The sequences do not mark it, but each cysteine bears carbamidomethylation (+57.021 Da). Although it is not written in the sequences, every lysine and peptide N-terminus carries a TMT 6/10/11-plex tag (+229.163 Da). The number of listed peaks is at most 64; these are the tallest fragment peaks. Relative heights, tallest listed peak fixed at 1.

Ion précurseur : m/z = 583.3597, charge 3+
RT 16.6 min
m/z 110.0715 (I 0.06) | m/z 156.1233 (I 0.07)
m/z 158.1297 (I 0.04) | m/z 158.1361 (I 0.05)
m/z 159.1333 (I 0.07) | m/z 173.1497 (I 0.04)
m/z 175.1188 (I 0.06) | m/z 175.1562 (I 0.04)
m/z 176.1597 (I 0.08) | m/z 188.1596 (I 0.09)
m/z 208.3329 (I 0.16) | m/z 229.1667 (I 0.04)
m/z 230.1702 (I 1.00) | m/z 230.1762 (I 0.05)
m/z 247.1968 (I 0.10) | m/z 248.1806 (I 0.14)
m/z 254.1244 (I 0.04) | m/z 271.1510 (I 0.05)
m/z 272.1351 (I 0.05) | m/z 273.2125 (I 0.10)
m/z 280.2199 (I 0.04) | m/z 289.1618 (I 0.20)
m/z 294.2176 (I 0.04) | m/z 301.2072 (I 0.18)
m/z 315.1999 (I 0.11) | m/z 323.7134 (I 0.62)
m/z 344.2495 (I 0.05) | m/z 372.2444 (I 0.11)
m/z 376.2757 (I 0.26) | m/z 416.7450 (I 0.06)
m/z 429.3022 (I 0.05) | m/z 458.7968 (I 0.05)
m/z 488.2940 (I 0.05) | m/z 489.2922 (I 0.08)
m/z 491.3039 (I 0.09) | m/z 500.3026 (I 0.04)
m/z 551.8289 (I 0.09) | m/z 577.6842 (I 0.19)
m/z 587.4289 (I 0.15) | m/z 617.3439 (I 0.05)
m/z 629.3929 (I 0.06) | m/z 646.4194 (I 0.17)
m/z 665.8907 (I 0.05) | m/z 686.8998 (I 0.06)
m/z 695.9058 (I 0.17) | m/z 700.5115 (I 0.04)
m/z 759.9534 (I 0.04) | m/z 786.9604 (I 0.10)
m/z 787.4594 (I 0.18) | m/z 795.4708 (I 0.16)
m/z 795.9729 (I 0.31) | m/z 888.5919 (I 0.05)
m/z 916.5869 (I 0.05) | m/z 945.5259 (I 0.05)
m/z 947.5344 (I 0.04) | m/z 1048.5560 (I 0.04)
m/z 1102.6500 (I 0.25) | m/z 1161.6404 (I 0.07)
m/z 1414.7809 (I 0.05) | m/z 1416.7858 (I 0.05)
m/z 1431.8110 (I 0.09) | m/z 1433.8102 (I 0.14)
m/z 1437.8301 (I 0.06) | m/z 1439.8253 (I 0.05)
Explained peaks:
  230.1702 intact tag
  294.2176 b1^2+
  315.1999 y3-17^2+
  323.7134 y3^2+
  376.2757 y1
  416.7450 y5^2+
  458.7968 b4^2+
  551.8289 b6^2+
  577.6842 parent-17^3+
  587.4289 b1
  629.3929 y3-17
  646.4194 y3
  686.8998 b8^2+
  700.5115 b2
  888.5919 a4
  916.5869 b4
  1048.5560 y7
  1102.6500 b6
  1161.6404 y8
Top candidate: KLSEADNRK
ID confidence: 99%
Alternative assignments: none close
Mods: only the fixed ones
Formula: C67[13C]12H137N18[15N]3O22
Precursor mass error: +0.7 ppm
Explained intensity: 47%
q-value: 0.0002
Protein match: Translocon-associated protein subunit gamma (SSR3, Q9UNL2)
Position in protein: 103-111
Neutral mass: 1747.057 Da
Order not fixed by the main ion series: S3-E4, A5-D6, N7-R8

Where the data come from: Derived from Homo sapiens. Sample conditions: run type: fraction series; material: cells; fraction: 5. The enzyme used for digestion was trypsin. Setup: Q Exactive HF, HCD.